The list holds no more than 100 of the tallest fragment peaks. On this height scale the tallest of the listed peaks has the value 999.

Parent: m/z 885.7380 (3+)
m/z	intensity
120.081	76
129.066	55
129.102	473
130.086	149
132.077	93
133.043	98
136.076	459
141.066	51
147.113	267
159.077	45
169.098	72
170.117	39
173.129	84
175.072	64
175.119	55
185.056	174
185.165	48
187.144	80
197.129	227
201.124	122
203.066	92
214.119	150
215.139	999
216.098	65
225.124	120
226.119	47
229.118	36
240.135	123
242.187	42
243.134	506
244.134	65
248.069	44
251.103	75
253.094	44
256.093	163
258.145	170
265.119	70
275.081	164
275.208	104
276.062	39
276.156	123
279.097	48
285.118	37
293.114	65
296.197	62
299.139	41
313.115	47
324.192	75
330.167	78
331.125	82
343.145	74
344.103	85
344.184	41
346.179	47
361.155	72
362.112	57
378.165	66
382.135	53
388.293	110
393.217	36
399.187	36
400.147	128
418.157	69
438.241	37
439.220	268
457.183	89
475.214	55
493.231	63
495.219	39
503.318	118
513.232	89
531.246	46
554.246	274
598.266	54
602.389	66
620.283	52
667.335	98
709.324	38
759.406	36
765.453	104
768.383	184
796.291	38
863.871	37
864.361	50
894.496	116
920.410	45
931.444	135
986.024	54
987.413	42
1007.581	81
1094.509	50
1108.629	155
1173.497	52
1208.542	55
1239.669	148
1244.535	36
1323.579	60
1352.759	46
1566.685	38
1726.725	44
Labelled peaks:
| m/z | ion |
|---|---|
| 147.113 | y1 |
| 276.156 | y2 |
| 439.220 | y3 |
| 554.246 | y4 |
| 667.335 | y5 |
| 768.383 | y6 |
| 931.444 | y7 |
| 1094.509 | y8 |
| 1208.542 | y9 |
| 1323.579 | y10 |
| 1566.685 | y12 |
| 1726.725 | y13 |
| 863.871 | y13^2 |
| 920.410 | y14^2 |
| 243.134 | b2 |
| 129.102 | y1-H2O |
| 130.086 | y1-NH3 |
| 258.145 | y2-H2O |
| 225.124 | b2-H2O |
| 324.192 | b3-H2O |
| 438.241 | b4-H2O |
| 598.266 | b5-H2O |
| 215.139 | a2 |
| 173.129 | internal SL-CO |
| 201.124 | internal SL |
| 214.119 | internal VN |
| 229.118 | internal ID |
| 248.069 | internal C[Carbamidomethyl]S |
| 251.103 | internal DY-CO |
| 265.119 | internal YT |
| 275.081 | internal NC[Carbamidomethyl] |
| 279.097 | internal DY |
| 293.114 | internal YE |
| 330.167 | internal TID |
| 343.145 | internal C[Carbamidomethyl]SL-H2O |
| 344.103 | internal NC[Carbamidomethyl]S-H2O |
| 361.155 | internal C[Carbamidomethyl]SL |
| 362.112 | internal NC[Carbamidomethyl]S |
| 493.231 | internal YTID |
| 133.043 | imm C(cam) |
| 136.076 | imm Y |
Putative peptide: ELVNC[Carbamidomethyl]SLLC[Carbamidomethyl]DKDNYYTIDYEK 99%
Modified residues: carbamidomethylation on C5 and carbamidomethylation on C9; Formula: C115H175N27O41S2; Mass error: +1.6 ppm; Intensity explained: 59%; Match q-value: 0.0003; From protein: cysteine-S-conjugate beta-lyase (TDE_2410, Q73JK8); Position in protein: 142-162

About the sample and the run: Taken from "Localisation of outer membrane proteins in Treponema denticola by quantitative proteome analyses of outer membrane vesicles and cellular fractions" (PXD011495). This sample is of Treponema denticola ATCC 35405 origin. Recorded for this sample: strain: ATCC 35405. The protease here was trypsin. MS2 spectra: HCD, acquired on Q Exactive.